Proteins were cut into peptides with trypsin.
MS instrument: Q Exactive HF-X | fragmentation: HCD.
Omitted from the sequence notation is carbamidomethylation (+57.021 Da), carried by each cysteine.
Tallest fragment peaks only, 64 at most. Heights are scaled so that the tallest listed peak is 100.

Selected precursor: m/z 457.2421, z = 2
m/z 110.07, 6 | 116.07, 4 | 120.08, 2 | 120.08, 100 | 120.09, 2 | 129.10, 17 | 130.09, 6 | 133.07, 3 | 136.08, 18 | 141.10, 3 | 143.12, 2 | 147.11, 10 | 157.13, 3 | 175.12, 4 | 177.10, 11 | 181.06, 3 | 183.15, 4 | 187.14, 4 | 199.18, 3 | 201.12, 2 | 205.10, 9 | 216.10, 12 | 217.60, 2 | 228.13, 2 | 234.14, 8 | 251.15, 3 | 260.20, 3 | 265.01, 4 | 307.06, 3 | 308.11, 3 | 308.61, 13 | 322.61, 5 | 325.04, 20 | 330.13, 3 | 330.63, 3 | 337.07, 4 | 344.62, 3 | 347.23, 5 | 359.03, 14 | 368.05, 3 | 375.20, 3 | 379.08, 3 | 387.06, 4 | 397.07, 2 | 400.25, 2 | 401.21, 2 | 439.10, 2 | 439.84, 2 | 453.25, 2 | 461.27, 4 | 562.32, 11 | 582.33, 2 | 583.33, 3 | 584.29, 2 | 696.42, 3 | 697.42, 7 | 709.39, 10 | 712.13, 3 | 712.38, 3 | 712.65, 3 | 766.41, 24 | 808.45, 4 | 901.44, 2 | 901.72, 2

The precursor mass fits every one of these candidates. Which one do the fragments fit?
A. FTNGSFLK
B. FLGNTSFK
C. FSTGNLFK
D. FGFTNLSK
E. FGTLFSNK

Answer: D
How many b and y ions match? 3 for A, 2 for B, 2 for C, 8 for D and 4 for E.

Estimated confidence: secure, 99%
Assignments:
- 147.11: y1
- 234.14: y2
- 347.23: y3
- 461.27: y4
- 562.32: y5
- 709.39: y6
- 766.41: y7
- 205.10: b2
- 129.10: y1-H2O
- 130.09: y1-NH3
- 177.10: a2
- 201.12: int(LS)
- 216.10: int(TN)
- 228.13: int(NL)
- 120.08: immonium F